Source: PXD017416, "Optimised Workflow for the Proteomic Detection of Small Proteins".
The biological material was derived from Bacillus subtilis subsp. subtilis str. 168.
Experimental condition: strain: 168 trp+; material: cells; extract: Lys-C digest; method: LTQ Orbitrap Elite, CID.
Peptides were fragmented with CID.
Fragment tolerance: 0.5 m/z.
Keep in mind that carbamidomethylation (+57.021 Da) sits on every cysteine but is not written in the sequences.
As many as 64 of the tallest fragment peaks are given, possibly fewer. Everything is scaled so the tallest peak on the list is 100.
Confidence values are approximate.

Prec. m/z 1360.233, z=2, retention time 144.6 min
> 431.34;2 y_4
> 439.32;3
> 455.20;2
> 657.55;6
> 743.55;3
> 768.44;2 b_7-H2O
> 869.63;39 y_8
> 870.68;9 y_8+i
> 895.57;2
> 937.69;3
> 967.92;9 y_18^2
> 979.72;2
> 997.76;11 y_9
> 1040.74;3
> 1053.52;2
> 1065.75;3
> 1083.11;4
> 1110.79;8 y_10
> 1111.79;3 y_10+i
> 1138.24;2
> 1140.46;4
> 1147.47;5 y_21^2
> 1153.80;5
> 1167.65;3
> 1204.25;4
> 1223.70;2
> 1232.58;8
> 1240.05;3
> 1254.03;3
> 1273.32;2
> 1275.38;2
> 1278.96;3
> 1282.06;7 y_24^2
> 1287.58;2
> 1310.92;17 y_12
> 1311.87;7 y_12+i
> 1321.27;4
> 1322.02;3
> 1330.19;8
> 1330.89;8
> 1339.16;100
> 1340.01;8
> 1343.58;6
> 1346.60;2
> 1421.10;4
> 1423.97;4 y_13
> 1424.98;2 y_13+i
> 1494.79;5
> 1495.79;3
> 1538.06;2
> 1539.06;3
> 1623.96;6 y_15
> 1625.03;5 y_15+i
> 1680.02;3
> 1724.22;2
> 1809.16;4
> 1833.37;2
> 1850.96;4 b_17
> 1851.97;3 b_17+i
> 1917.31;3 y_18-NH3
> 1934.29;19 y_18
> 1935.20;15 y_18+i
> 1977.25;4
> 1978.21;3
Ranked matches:
#1 (carb)-NVGLETEPNVEAIAELKPDLIIGNK (highly likely, 85%)
Modifications: carbamylation on the N-terminus
Molecular formula: C119H199N31O41
Calculated mass: 2718.4440 Da
Share of listed intensity explained: 42%
Bonds covered: 10 of 24
Source protein: Probable siderophore-binding lipoprotein YfiY (yfiY, O31567)
Position in protein: 100-124
Species: Bacillus subtilis
Observed mass: 2718.451 Da